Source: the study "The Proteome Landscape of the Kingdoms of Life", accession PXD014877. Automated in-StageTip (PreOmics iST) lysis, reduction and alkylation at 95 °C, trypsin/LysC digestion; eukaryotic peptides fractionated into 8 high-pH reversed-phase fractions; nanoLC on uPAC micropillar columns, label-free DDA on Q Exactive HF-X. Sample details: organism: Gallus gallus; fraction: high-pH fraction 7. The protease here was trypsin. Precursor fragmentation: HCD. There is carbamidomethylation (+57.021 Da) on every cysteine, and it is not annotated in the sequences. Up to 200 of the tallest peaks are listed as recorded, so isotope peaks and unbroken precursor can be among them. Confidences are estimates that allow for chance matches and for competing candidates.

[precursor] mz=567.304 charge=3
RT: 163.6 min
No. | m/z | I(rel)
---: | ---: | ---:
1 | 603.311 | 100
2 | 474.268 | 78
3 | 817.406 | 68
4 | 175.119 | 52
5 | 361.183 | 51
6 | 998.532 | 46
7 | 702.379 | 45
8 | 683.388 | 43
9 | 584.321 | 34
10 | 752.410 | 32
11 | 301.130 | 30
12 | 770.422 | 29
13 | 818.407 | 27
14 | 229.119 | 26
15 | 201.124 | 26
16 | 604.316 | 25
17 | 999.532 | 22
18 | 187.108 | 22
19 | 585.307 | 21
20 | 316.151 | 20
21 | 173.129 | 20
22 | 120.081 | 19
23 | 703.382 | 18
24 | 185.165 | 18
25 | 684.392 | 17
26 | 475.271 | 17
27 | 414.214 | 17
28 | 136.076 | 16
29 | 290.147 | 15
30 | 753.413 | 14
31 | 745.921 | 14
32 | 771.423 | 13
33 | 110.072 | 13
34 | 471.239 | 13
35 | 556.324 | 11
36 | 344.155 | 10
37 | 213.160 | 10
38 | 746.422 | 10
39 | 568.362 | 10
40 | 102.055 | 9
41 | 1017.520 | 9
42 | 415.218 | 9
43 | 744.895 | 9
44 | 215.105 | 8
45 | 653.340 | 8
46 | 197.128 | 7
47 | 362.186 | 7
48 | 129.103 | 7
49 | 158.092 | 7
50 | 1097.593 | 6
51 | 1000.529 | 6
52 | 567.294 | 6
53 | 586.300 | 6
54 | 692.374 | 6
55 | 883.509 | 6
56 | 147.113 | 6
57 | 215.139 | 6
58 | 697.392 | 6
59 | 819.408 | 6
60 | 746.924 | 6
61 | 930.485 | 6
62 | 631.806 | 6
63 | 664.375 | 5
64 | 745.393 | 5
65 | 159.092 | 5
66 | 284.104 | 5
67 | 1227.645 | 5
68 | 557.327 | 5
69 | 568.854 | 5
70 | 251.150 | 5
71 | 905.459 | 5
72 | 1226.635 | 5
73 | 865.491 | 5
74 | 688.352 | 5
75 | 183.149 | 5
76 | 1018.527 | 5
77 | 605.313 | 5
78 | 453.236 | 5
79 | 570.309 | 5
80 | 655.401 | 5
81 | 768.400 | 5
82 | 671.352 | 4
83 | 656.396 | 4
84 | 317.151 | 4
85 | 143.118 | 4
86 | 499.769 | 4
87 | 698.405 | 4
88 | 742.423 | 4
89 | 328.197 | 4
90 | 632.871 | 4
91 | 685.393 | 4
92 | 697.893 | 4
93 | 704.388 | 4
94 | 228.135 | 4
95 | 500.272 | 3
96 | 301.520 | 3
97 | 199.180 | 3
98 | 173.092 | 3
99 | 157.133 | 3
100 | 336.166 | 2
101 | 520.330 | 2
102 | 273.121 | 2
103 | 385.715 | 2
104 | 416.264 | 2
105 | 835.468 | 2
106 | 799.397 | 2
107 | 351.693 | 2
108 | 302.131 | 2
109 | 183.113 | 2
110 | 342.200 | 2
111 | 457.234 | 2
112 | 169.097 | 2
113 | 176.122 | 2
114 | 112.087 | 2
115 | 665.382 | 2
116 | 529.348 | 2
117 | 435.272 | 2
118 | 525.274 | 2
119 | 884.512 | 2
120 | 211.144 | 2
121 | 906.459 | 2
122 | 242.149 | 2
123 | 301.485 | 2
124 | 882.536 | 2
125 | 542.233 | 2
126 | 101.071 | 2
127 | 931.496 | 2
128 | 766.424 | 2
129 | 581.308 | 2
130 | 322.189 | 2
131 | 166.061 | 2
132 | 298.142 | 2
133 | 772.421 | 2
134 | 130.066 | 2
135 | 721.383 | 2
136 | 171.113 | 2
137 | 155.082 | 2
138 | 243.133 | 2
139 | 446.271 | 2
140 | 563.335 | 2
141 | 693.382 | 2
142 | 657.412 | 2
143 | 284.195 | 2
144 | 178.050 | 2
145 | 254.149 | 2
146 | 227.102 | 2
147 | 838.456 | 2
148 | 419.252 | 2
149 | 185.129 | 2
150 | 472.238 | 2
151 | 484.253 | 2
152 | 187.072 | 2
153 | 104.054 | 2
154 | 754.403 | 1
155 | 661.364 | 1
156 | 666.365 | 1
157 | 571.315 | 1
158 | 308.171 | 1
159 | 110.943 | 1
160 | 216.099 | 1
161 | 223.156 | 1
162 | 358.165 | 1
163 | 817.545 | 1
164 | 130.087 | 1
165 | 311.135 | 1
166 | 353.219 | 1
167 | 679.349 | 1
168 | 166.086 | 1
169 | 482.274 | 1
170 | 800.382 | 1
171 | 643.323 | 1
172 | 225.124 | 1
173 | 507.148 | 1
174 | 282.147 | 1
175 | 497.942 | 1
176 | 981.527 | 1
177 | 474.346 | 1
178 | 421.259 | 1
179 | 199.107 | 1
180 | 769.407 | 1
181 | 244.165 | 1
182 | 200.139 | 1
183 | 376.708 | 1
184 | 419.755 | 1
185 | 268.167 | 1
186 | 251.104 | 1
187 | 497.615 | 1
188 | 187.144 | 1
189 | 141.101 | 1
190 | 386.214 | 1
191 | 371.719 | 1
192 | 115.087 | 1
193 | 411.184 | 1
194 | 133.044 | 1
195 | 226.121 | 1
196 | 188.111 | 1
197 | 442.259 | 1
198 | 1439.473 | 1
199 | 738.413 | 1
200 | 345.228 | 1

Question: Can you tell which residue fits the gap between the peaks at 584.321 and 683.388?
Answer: Observed 99.067, residue mass 99.068, matched to valine (V).

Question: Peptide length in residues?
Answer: The peptide has 15 residues.

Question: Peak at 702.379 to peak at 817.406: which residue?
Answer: Taking the difference yields 115.027, in agreement with aspartate (D), residue mass 115.027.

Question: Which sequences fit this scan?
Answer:
1) YHLGLVSLDVELADR	99%

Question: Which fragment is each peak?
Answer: imm(E) 102.055 | imm(H) 110.072 | imm(R-17) 112.087 | imm(Y) 136.076 | int. LG-28 143.118 | int. LA-28 157.133 | y1-17 158.092 | int. VS-18 169.097 | int. LG 171.113 | int. SL-28 173.129 | y1 175.119 | y1 M+1 176.122 | int. SL-18 183.113 | int. LA 185.129 | int. LV-28 185.165 | int. AD 187.072 | int. VS 187.108 | int. VS M+1 188.111 | int. SL 201.124 | int. LV 213.160 | int. DV 215.105 | int. EL-28 215.139 | int. HL-28 223.156 | int. EL-18 225.124 | int. LD 229.119 | int. EL 243.133 | int. HL 251.150 | y2-17 273.121 | int. LGL 284.195 | y2 290.147 | int. SLD-18 298.142 | b2 301.130 | b2 M+1 302.131 | int. HLG 308.171 | int. SLD 316.151 | int. SLD M+1 317.151 | b6^2 342.200 | y3-17 344.155 | y6^2 351.693 | y3 361.183 | y3 M+1 362.186 | b7-18^2 376.708 | b7^2 385.715 | b7^2 M+1 386.214 | b3 414.214 | int. VSLD 415.218 | int. HLGL 421.259 | b8^2 442.259 | b4 471.239 | y4 474.268 | y4 M+1 475.271 | b9^2 499.769 | b9^2 M+1 500.272 | a5 556.324 | a5 M+1 557.327 | b5 584.321 | y5 603.311 | y5 M+1 604.316 | b12-18^2 661.364 | b6 683.388 | b6 M+1 684.392 | b6 M+2 685.393 | y6 702.379 | y6 M+1 703.382 | y6 M+2 704.388 | a7 742.423 | b7-18 752.410 | b7-18 M+1 753.413 | b7 770.422 | b7 M+1 771.423 | b7 M+2 772.421 | y7-18 799.397 | y7-17 800.382 | y7 817.406 | y7 M+1 818.407 | y7 M+2 819.408 | b8-18 865.491 | b8 883.509 | b8 M+1 884.512 | y8 930.485 | y8 M+1 931.496 | b9 998.532 | b9 M+1 999.532 | b9 M+2 1000.529 | y9 1017.520 | y9 M+1 1018.527 | b10 1097.593 | b11 1226.635 | b11 M+1 1227.645